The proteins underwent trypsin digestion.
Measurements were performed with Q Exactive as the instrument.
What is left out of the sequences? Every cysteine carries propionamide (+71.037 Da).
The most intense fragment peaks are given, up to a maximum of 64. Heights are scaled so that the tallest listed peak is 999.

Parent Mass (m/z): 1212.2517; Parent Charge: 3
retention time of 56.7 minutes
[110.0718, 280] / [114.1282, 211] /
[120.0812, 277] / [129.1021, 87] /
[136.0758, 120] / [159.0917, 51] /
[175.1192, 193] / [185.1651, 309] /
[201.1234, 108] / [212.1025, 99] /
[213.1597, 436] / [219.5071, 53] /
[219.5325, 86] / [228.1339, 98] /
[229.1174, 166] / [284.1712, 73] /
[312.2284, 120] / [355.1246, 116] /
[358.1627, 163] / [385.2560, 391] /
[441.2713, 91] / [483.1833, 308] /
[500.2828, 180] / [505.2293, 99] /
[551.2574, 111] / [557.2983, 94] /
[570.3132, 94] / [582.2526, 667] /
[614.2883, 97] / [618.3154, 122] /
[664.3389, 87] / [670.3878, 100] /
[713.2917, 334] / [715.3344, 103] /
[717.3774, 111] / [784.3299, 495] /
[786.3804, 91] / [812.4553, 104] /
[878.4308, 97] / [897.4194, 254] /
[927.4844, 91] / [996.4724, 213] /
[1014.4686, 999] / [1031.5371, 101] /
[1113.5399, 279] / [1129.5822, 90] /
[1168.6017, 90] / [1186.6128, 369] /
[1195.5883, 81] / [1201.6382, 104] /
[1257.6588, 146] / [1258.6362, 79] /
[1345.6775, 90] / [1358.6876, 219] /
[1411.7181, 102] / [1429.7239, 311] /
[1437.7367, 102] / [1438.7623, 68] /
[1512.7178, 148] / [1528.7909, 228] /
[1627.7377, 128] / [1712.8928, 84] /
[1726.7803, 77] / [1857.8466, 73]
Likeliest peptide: IVVEEFLDGEEASFIVMVDGENVVPMATSQDHK (confidence 0.90)
Molecular formula: C159H248N38O55S2
Theoretical neutral mass: 3633.7219 Da
Intensity explained: 38%
Backbone bonds with an ion: 14 of 32
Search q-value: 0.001
Neutral mass: 3633.733 Da
Fragment ions: imm H at 110.0718; imm F at 120.0812; y1-H2O at 129.1021; a2 at 185.1651; b2 at 213.1597; y2 at 284.1712; b3 at 312.2284; internal-VEE at 358.1627; b4 at 441.2713; internal-VEEF at 505.2293; b5 at 570.3132; y5 at 614.2883; y6 at 715.3344; b6 at 717.3774; y7 at 786.3804; b7-H2O at 812.4553; b8-H2O at 927.4844; y9 at 1014.4686; y10 at 1113.5399; y11-NH3 at 1195.5883; y14 at 1512.7178; y15 at 1627.7377; y17 at 1857.8466